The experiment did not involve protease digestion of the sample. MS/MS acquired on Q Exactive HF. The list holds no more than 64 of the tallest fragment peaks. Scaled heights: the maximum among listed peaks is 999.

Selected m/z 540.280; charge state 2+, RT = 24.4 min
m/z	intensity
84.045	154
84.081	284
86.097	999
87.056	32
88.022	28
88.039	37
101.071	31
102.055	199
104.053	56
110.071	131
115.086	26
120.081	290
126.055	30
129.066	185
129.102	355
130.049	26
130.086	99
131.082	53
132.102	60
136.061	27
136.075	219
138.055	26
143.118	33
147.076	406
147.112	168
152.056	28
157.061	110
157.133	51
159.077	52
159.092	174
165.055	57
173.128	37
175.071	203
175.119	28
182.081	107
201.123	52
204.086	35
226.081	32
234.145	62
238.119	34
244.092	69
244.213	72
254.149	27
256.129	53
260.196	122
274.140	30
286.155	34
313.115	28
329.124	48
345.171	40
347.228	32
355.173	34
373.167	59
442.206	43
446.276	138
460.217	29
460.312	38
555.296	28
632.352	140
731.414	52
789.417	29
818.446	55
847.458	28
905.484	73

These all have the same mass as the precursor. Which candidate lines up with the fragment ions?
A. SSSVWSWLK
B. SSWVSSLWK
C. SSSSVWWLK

Answer: C

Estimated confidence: 0.99
Fragment ions: imm K-NH3 84.081, imm L/I 86.097, y1-H2O 129.102, y1-NH3 130.086, a2 147.076, y1 147.112, b2-H2O 157.061, imm W 159.092, b2 175.071, b3-H2O 244.092, int(SSV-H2O) 256.129, y2 260.196, int(SSV) 274.140, int(VW) 286.155, int(WW-CO) 345.171, int(WW) 373.167, y3 446.276, int(SSVW) 460.217, y4 632.352, y5 731.414, y6 818.446, y7 905.484